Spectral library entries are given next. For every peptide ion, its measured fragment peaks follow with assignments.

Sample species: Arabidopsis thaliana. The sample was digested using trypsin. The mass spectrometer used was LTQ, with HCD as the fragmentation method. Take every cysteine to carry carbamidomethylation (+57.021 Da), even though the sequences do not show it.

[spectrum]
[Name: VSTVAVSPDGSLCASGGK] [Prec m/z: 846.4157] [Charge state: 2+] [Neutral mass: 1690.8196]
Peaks
• 129.102: 12 [y(1)-H2O]
• 136.075: 13
• 147.112: 10 [y(1)]
• 171.112: 13 [VA internal]
• 187.107: 10 [b(2)]
• 201.122: 13 [TV internal]
• 248.160: 13
• 252.133: 21
• 270.140: 67
• 270.176: 21
• 272.159: 13 [TVA internal]
• 288.155: 24 [b(3)]
• 323.165: 11
• 341.175: 31
• 348.186: 12 [y(4)]
• 354.166: 10
• 359.189: 45 [STVA internal]
• 362.197: 12
• 365.145: 10
• 369.209: 22 [b(4)-H2O]
• 419.214: 10
• 422.238: 26
• 430.265: 11 [a(5)]
• 440.249: 48 [b(5)-H2O]
• 458.259: 42 [b(5)]
• 509.269: 10
• 527.277: 13
• 539.320: 9 [b(6)-H2O]
• 545.332: 24
• 579.254: 19 [y(6)]
• 828.393: 14
• 829.387: 19
• 836.388: 23 [y(9)]
• 1048.469: 98 [y(11)]
• 1058.486: 15
• 1129.526: 16
• 1135.501: 100 [y(12)]
• 1228.591: 14
• 1234.569: 33 [y(13)]
• 1305.603: 30 [y(14)]
Assignment confidence: near certain